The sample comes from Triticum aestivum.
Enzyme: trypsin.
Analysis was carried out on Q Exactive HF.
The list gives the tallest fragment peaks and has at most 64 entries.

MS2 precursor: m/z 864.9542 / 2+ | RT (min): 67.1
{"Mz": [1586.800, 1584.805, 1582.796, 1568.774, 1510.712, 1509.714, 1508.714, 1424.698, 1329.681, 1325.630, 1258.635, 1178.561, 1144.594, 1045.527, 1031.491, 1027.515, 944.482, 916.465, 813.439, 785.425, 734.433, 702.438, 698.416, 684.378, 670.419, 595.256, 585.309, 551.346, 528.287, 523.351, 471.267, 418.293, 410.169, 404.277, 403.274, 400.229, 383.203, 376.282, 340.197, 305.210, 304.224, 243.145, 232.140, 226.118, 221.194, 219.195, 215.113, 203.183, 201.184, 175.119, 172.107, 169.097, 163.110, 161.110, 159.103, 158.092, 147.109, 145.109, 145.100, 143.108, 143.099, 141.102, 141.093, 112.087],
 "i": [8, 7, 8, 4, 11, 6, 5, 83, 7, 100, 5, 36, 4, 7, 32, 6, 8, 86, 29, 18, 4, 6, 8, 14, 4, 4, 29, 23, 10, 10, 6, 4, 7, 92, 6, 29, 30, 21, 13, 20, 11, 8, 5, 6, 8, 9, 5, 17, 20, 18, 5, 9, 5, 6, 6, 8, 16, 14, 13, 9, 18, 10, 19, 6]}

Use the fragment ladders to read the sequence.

The neutral mass of the precursor (m/z 864.9542, 2+) is 1727.894 Da.

Stepping through the y ions from the C-terminus, beginning from water plus a proton (19.018):
y1 175.119: +156.101 = R
y2 232.140: +57.021 = G
y4 400.229: +168.089 = maybe A + P; order not shown
y5 471.267: +71.038 = A
y6 528.287: +57.020 = G
y7 585.309: +57.022 = G
y8 684.378: +99.069 = V
y9 785.425: +101.047 = T
y10 916.465: +131.040 = M
y11 1031.491: +115.026 = D
y12 1178.561: +147.070 = F
y13 1325.630: +147.069 = F
Interval from the last y ion to the full peptide (MH+): 403.27 = V with the terminal +304.21

b ions, from the N-terminus, starting at a proton (1.007):
b1 404.277: +403.270 = V with the terminal +304.21
b2 551.346: +147.069 = F
b3 698.416: +147.070 = F
b4 813.439: +115.023 = D
b5 944.482: +131.043 = M
b6 1045.527: +101.045 = T
b7 1144.594: +99.067 = V
b(n) 1258.635: +114.041 = maybe N, or G + G
b(n) 1329.681: +71.046 = A

So far the sequence reads (+304.21)-VFFDMTVGGA(168.089 Da)GR, with masses in place of the unread parts.

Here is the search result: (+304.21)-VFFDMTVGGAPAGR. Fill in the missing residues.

PA weighs 168.090, for the gap of 168.089.
Calculated mass 1727.897 Da; observed 1727.894 Da.

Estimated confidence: 99%
Assigned peaks: 1325.630 y13, 404.277 b1, 916.465 y10, 1178.561 y12, 1031.491 y11, 383.203 y4-NH3, 585.309 y7, 400.229 y4, 813.439 b4, 551.346 b2, 376.282 a1, 305.210 intact tag, 785.425 y9, 175.119 y1, 684.378 y8, 141.102 internal-AP-CO, 528.287 y6, 523.351 a2, 169.097 internal-AP, 944.482 b5, 698.416 b3, 158.092 y1-NH3, 1045.527 b6, 1329.681 b10, 410.169 internal-FFD, 471.267 y5, 226.118 internal-GAP, 1027.515 b6-H2O, 112.087 Imm-R-NH3, 1258.635 b9, 232.140 y2, 215.113 y2-NH3, 670.419 a3, 1144.594 b7